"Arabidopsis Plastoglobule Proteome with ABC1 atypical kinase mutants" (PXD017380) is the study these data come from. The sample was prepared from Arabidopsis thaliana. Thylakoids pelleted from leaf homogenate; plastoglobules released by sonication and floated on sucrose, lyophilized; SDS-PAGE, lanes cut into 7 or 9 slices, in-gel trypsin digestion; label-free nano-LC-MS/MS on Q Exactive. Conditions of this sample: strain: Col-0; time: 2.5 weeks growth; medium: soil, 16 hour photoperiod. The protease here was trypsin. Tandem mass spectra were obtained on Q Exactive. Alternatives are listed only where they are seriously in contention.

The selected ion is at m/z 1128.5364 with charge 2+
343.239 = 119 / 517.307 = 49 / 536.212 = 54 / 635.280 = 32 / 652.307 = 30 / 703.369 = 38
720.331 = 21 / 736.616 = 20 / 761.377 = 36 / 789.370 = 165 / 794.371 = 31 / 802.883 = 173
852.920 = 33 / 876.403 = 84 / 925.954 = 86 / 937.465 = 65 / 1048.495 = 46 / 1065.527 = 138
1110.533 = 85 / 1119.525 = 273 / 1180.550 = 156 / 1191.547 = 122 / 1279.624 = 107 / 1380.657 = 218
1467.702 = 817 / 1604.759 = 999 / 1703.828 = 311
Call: ANGYFVHSTVDQFSGESSPVK [almost certain, 99%]
PTMs: none
Molecular formula: C100H146N26O34
Monoisotopic mass: 2255.0495 Da
Share of listed intensity explained: 95%
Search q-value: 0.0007
Measured neutral mass: 2255.058 Da
Stretches of unproven order: A1-Y4, F13-S14, G15-S18, P19-K21
Peak annotations:
| m/z | ion |
|---|---|
| 343.239 | y3 |
| 536.212 | b5-NH3 |
| 635.280 | b6-NH3 |
| 652.307 | b6 |
| 703.369 | y7 |
| 761.377 | a7 |
| 789.370 | b7 |
| 794.371 | y15-NH3^2 |
| 802.883 | y15^2 |
| 876.403 | b8 |
| 925.954 | y17^2 |
| 937.465 | y9 |
| 1048.495 | y10-NH3 |
| 1065.527 | y10 |
| 1119.525 | precursor-H2O^2 |
| 1180.550 | y11 |
| 1191.547 | b11 |
| 1279.624 | y12 |
| 1380.657 | y13 |
| 1467.702 | y14 |
| 1604.759 | y15 |
| 1703.828 | y16 |